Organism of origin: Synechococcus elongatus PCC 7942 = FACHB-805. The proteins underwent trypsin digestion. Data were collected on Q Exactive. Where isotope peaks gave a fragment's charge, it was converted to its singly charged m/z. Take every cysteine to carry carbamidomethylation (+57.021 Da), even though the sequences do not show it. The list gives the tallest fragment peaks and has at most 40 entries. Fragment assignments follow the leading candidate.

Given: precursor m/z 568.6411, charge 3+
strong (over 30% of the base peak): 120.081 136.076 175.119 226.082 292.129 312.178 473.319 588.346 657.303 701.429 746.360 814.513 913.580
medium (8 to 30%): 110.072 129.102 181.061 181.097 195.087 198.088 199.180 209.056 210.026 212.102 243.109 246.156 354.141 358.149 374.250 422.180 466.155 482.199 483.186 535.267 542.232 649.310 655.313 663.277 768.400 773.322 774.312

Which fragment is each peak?
imm Y: 136.076
y_1: 175.119
b_2-NH3: 226.082
b_2: 243.109
y_2: 246.156
int YQ: 292.129
b_3-NH3: 354.141
y_3: 374.250
y_4: 473.319
b_4-H2O: 482.199
b_4-NH3: 483.186
y_5: 588.346
b_5: 663.277
y_6: 701.429
b_6-H2O: 773.322
b_6-NH3: 774.312
y_7: 814.513
y_8: 913.580

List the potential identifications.
QNQEYQVLLDVKAR
Estimated confidence: confident

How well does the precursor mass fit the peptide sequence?
The theoretical value, m/z 568.6407, yields a relative error of +0.7 ppm.

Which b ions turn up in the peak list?
b2 and b5.